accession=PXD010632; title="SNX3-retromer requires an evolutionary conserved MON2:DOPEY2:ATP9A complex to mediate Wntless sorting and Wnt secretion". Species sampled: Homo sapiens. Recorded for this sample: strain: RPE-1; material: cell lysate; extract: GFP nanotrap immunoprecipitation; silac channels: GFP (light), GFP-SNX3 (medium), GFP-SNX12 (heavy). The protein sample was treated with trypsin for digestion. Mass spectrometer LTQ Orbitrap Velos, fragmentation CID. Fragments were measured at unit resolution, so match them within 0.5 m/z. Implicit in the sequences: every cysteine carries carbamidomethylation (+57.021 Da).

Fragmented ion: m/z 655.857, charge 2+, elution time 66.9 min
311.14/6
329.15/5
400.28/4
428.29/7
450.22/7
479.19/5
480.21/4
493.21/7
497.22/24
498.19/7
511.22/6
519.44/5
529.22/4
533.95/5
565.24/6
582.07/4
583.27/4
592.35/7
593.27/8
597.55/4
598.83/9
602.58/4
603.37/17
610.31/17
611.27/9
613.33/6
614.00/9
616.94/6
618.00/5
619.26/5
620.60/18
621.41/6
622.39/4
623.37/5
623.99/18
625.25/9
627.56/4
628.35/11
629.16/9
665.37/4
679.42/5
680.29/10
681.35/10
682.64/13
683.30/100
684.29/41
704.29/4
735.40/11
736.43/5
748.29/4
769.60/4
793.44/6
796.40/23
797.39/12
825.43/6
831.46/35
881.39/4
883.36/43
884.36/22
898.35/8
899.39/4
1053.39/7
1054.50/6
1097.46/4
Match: VSAGLSIPTDSQK(+8) - 0.85
Modified residues: a heavy SILAC label on K13
Calculated monoisotopic mass: 1309.6969 Da
Explained intensity: 47%
Bonds covered: 3 of 12
Organism: Homo sapiens
Residues the ladder does not order: V1-L5, P8-K13
Fragment assignments: 400.28 -> a5, 428.29 -> b5, 497.22 -> b6-H2O, 498.19 -> b6-H2O isotope, 610.31 -> b7-H2O, 611.27 -> b7-H2O isotope, 628.35 -> b7, 665.37 -> y6-H2O, 683.30 -> y6, 684.29 -> y6 isotope, 796.40 -> y7, 797.39 -> y7 isotope, 883.36 -> y8, 884.36 -> y8 isotope